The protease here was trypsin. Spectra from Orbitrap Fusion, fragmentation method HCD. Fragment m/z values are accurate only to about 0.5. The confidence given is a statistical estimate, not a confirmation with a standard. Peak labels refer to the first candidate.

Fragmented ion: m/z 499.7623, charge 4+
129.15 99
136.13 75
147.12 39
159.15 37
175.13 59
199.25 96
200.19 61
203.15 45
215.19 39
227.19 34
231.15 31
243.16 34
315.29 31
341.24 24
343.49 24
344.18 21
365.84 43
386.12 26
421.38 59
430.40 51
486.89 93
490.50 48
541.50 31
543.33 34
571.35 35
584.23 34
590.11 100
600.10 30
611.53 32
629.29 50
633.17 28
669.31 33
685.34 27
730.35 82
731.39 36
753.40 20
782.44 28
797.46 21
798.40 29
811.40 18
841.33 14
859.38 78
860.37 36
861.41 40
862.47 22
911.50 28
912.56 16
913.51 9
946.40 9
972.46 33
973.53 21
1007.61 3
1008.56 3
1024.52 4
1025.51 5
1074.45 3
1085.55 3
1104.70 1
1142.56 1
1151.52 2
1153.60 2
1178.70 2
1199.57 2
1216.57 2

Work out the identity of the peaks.
  175.13 y1 +R
  629.29 y5
  315.29 y5++
  730.35 y6 +T
  365.84 y6++
  859.38 y7 +E
  430.40 y7++
  972.46 y8 +L
  486.89 y8++
  1085.55 y9 +L
  543.33 y9++
  1199.57 y10 +N
  600.10 y10++
  227.19 b2 +LI
  669.31 b7
  797.46 b8 +Q
  1024.52 b10 +NL
  841.33 y7-H2O
  1007.61 b10-NH3
  199.25 a2
  911.50 b9 or b17++
  731.39 y6 isotope
  860.37 y7 isotope
  973.53 y8 isotope

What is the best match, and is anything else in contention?
LIKGEAGQNLLETMAHDR (prob. 99%)

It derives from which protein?
E3 SUMO-protein ligase RanBP2 (Ranbp2, Q9ERU9), residues 333 to 350.

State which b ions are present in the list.
b2, b7, b8 and b10.